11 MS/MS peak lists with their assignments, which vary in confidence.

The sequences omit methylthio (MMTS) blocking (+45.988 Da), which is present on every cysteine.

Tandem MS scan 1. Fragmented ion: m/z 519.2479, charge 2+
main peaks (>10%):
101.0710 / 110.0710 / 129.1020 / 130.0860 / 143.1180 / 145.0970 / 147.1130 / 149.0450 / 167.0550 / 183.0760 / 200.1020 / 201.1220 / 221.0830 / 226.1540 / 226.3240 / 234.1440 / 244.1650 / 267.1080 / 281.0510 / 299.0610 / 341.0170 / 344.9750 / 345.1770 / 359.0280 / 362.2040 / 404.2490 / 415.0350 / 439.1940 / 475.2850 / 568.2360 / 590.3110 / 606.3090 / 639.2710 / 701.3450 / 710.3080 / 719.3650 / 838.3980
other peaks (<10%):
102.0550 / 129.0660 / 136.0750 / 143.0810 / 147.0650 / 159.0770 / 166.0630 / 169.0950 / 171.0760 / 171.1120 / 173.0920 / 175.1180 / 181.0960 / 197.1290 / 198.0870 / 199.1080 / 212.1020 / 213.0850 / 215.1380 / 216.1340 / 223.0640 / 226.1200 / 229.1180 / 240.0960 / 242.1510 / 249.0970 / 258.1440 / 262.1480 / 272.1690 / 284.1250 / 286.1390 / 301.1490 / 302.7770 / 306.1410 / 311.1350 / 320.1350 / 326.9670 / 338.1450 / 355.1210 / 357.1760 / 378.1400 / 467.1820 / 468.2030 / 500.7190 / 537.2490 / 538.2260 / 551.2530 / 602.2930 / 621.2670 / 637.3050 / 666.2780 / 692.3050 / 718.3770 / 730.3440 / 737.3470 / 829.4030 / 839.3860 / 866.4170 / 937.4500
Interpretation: QATVAMM[+15.9949]NR
Assignment confidence: 50%
Close rivals: QATVAM[+15.9949]MNR (prob. 40%)
Protein match: Sorting nexin-29 (SNX29, Q8TEQ0)
Marked peaks, assuming the first: y1 (175.1180) | y6 (737.3470) | b2 (200.1020) | b3 (301.1490) | b6 (602.2930) | b2-NH3 (183.0760) | a1 (101.0710)

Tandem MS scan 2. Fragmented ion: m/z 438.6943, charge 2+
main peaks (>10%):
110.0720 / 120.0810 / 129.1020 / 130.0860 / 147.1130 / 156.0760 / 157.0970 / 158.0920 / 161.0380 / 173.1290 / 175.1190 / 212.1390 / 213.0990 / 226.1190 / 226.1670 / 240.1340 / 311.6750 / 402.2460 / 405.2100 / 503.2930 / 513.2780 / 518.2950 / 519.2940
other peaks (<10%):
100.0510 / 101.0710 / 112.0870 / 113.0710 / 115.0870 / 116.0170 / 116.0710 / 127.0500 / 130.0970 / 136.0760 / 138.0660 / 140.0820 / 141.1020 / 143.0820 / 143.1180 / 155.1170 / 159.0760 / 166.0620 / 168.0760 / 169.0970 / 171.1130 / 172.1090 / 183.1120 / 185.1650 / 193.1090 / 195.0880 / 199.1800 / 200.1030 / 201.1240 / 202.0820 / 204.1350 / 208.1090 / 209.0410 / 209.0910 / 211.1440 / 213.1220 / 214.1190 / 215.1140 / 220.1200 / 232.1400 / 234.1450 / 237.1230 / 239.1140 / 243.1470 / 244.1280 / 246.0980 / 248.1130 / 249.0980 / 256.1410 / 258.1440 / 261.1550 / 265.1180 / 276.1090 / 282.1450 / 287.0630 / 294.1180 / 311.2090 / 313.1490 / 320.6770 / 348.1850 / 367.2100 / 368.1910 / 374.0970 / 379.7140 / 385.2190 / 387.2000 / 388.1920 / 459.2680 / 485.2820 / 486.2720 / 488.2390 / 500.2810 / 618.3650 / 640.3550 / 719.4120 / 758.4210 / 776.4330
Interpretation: SCHTGLGR
Assignment confidence: 85%
Close rivals: SCHTAVGR (prob. 5%)
Error: -0.2 ppm
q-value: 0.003
Marked peaks, assuming the first: y1 (175.1190) | y2 (232.1400) | y4 (402.2460) | y5 (503.2930) | y6 (640.3550) | y6²⁺ (320.6770) | b3 (374.0970) | y1-NH3 (158.0920) | y2-NH3 (215.1140) | y4-NH3 (385.2190) | y5-H2O (485.2820) | y5-NH3 (486.2720) | y5-H2O²⁺ (243.1470) | y6-H2O²⁺ (311.6750) | a2 (209.0410) | Imm-H (110.0720) | Imm-R-NH3 (112.0870)

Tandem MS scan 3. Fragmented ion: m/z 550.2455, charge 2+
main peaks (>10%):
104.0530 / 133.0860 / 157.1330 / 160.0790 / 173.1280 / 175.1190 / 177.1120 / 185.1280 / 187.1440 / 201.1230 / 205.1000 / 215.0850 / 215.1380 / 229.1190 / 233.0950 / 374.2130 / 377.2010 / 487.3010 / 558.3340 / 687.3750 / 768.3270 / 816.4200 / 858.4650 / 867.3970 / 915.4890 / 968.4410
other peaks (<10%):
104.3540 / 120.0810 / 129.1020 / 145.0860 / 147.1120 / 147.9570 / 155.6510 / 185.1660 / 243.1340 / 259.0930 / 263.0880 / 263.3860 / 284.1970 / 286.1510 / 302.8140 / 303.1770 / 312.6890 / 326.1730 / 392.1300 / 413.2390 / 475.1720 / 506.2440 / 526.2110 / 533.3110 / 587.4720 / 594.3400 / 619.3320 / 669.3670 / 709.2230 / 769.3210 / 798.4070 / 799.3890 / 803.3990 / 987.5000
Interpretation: MTVCLETEK
Assignment confidence: 99%
Error: +0.5 ppm
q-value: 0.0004
Protein match: Biliverdin reductase A (BLVRA, P53004)
Marked peaks: y1 (147.1120) | y3 (377.2010) | y4 (506.2440) | y5 (619.3320) | y6 (768.3270) | y7 (867.3970) | y8 (968.4410) | b2 (233.0950) | y1-H2O (129.1020) | b2-H2O (215.0850) | a2 (205.1000) | internal CLE (392.1300) | Imm-M (104.0530)

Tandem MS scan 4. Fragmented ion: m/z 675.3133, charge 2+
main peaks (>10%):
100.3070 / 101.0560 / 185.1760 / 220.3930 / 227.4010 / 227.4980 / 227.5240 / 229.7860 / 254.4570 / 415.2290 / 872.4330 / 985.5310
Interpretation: SGCALTDAVAPGNK
Assignment confidence: 60%
Marked peaks: y4 (415.2290) | y9 (872.4330) | y10 (985.5310)

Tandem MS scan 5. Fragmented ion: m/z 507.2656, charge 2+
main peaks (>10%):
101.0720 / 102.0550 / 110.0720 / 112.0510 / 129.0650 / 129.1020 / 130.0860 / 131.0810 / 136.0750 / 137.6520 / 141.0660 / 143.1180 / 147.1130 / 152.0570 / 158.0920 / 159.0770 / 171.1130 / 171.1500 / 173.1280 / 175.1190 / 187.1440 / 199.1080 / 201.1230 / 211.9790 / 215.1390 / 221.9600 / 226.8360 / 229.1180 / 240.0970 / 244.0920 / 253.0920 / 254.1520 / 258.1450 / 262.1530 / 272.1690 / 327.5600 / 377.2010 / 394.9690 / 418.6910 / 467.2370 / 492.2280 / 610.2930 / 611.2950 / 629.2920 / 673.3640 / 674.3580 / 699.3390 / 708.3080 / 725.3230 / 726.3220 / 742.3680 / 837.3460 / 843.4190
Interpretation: AVTIHDTEK
Assignment confidence: 99%
Error: -2.2 ppm
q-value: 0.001
Protein match: Ubiquitin-like modifier-activating enzyme 6 (UBA6, A0AVT1)
Marked peaks: y1 (147.1130) | y3 (377.2010) | y4 (492.2280) | y5 (629.2920) | y6 (742.3680) | y7 (843.4190) | b2 (171.1130) | y1-H2O (129.1020) | y1-NH3 (130.0860) | y2-H2O (258.1450) | b3-H2O (254.1520) | a2 (143.1180) | Imm-E (102.0550) | Imm-H (110.0720)

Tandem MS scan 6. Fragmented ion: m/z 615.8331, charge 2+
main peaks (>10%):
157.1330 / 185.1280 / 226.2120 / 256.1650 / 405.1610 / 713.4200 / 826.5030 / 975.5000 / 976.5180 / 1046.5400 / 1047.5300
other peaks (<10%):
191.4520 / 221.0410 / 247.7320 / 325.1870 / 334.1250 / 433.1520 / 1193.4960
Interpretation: ALACIPVQELK
Assignment confidence: 90%
Error: +0.4 ppm
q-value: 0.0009
Protein match: Peptide-N(4)-(N-acetyl-beta-glucosaminyl)asparagine amidase (NGLY1, Q96IV0)
Marked peaks: y6 (713.4200) | y7 (826.5030) | y8 (975.5000) | y9 (1046.5400) | b2 (185.1280) | b3 (256.1650) | b4 (405.1610) | a2 (157.1330) | internal AC (221.0410) | internal PVQ (325.1870) | internal LAC (334.1250)

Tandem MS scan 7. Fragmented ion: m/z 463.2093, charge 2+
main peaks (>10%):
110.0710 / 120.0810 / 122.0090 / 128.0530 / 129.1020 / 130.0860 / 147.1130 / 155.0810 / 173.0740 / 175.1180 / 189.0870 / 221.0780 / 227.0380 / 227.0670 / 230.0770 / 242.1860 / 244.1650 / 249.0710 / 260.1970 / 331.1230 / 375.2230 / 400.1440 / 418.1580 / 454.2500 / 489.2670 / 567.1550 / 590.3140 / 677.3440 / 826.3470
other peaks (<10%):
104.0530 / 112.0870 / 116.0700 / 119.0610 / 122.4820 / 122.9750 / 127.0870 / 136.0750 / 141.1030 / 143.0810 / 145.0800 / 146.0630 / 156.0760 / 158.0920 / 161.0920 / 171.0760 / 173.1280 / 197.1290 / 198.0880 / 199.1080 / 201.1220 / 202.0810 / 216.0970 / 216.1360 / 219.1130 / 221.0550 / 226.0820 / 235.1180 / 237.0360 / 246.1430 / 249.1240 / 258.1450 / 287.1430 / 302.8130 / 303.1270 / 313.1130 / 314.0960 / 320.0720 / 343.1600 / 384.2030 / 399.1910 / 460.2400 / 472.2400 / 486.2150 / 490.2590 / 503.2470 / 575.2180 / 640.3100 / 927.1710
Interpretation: VCSTNDLK
Assignment confidence: 99%
Error: -0.5 ppm
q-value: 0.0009
Protein match: Poly [ADP-ribose] polymerase 1 (PARP1, P09874)
Marked peaks: y1 (147.1130) | y2 (260.1970) | y3 (375.2230) | y4 (489.2670) | y5 (590.3140) | y6 (677.3440) | y7 (826.3470) | b2 (249.0710) | y1-H2O (129.1020) | y1-NH3 (130.0860) | y2-H2O (242.1860) | y4-NH3 (472.2400) | y5-NH3²⁺ (287.1430) | a2 (221.0780) | internal TND-H2O (313.1130) | internal TND (331.1230) | internal NDL (343.1600) | internal STND (418.1580)

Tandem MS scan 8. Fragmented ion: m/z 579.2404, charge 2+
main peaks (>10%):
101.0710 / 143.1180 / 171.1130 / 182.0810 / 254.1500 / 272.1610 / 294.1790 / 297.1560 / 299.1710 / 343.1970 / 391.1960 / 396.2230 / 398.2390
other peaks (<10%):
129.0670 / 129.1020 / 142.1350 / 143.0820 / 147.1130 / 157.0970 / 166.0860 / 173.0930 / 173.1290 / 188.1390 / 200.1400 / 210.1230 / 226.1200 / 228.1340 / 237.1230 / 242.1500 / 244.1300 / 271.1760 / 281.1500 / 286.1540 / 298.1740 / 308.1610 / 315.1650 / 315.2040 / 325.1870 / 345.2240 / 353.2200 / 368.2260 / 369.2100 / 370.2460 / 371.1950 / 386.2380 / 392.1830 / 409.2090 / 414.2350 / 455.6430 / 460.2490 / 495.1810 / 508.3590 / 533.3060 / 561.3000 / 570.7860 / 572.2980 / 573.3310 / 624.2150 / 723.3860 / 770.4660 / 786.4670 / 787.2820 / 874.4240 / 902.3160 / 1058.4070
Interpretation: VGVDYEGGGCR
Assignment confidence: 90%
Error: +1.8 ppm
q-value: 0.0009
Protein match: Procollagen-lysine,2-oxoglutarate 5-dioxygenase 1 (PLOD1, Q02809)
Marked peaks: y5 (495.1810) | y6 (624.2150) | y7 (787.2820) | y8 (902.3160) | y10 (1058.4070) | b2 (157.0970) | b4 (371.1950) | a2 (129.1020) | a4 (343.1970)

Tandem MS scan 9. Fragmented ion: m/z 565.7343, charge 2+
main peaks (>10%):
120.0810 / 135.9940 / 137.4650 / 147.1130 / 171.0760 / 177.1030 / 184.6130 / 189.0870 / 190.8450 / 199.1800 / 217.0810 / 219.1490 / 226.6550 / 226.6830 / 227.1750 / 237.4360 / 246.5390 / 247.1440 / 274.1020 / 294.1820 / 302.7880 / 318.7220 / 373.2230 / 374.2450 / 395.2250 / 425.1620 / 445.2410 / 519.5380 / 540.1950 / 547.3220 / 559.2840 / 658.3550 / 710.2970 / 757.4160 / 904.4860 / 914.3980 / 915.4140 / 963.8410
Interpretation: TDGFGIDTCR
Assignment confidence: 99%
Error: +0.7 ppm
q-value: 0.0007
Protein match: Calpain small subunit 1 (CAPNS1, P04632)
Marked peaks: y3 (425.1620) | y4 (540.1950) | y6 (710.2970) | y8 (914.3980) | b2 (217.0810) | b3 (274.1020) | a2 (189.0870) | Imm-F (120.0810)

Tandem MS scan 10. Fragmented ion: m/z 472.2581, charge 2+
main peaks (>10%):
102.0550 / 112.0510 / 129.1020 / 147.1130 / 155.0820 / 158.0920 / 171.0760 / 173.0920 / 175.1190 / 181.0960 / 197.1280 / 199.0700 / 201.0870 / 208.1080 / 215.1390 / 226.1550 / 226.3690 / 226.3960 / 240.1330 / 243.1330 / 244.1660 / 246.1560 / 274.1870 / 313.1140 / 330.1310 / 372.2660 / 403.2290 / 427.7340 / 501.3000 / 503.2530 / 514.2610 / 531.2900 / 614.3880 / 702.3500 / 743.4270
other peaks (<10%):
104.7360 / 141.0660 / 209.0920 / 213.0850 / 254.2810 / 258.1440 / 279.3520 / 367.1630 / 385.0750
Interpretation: AEELEKPK
Assignment confidence: 99%
Error: -0.6 ppm
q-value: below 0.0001
Protein match: Craniofacial development protein 1 (CFDP1, Q9UEE9)
Marked peaks: y1 (147.1130) | y2 (244.1660) | y3 (372.2660) | y4 (501.3000) | y5 (614.3880) | y6 (743.4270) | b2 (201.0870) | b3 (330.1310) | y1-H2O (129.1020) | y2-H2O (226.1550) | y7-H2O²⁺ (427.7340) | a2 (173.0920) | Imm-E (102.0550)

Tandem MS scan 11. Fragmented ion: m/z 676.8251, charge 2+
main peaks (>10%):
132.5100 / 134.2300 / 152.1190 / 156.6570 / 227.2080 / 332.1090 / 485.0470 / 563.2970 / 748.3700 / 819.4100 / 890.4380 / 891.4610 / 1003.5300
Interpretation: CSILAAANPAYGR
Assignment confidence: 90%
Error: -1.5 ppm
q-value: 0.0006
Protein match: DNA replication licensing factor MCM7 (MCM7, P33993)
Marked peaks: y5 (563.2970) | y7 (748.3700) | y8 (819.4100) | y9 (890.4380) | y10 (1003.5300) | b3-H2O (332.1090)

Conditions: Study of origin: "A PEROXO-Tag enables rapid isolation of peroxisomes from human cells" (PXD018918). The sample was obtained from Homo sapiens. The study introduces a peroxisome-targeted 3XHA epitope tag (PEROXO-Tag) and an anti-HA immunoprecipitation workflow for rapid isolation of peroxisomes from HEK293T cells, characterised by proteomics. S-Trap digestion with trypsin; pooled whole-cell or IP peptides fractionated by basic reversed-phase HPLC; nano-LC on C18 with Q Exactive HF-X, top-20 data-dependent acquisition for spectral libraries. Digestion of the proteins employed trypsin. The instrument in this experiment was Q Exactive HF-X.